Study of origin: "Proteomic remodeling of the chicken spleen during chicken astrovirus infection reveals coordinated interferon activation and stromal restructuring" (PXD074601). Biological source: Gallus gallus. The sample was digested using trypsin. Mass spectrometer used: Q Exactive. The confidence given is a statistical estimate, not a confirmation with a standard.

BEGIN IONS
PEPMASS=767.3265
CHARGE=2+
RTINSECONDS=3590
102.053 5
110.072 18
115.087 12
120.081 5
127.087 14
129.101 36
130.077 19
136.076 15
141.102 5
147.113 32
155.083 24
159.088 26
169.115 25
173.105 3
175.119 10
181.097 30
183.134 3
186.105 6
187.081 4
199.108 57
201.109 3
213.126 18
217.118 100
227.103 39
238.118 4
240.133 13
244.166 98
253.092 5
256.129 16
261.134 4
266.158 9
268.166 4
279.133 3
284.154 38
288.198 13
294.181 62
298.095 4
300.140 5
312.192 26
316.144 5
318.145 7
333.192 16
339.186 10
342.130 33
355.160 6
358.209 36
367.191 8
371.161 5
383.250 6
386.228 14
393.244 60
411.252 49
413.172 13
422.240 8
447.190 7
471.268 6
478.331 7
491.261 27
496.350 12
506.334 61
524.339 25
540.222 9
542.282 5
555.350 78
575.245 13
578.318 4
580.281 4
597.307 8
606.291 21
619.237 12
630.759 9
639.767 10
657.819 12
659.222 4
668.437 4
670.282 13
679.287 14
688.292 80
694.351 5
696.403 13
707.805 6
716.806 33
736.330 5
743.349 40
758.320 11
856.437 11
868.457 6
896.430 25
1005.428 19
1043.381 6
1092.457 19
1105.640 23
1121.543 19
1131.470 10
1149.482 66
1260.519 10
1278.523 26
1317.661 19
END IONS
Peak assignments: 147.11 -> y1+ +K, 333.19 -> y2+ +W, 491.26 -> y4+ +GT, 606.29 -> y5+ +D, 743.35 -> y6+ +H, 856.44 -> y7+ +I, 1005.43 -> y8+ +C[Methylthio], 1092.46 -> y9+ +S, 1149.48 -> y10+ +G, 575.25 -> y10++, 1278.52 -> y11+ +E, 639.77 -> y11++, 688.29 -> y12++ +P, 716.81 -> y13++ +G, 256.13 -> b3+ +TGP, 129.10 -> y1-H2O+, 1131.47 -> y10-H2O+, 1260.52 -> y11-H2O+, 630.76 -> y11-H2O++, 679.29 -> y12-H2O++, 238.12 -> b3-H2O+, 758.32 -> precursor-H2O++, 110.07 -> immonium H
Leading candidate: TGPEGSC[Methylthio]IHDGTWK (confidence 99%)
PTMs: methylthio (MMTS) blocking on C7
Elemental formula: C64H96N18O22S2
Theoretical neutral mass: 1532.6388 Da
Mass error: -0.2 ppm
Share of listed intensity explained: 28%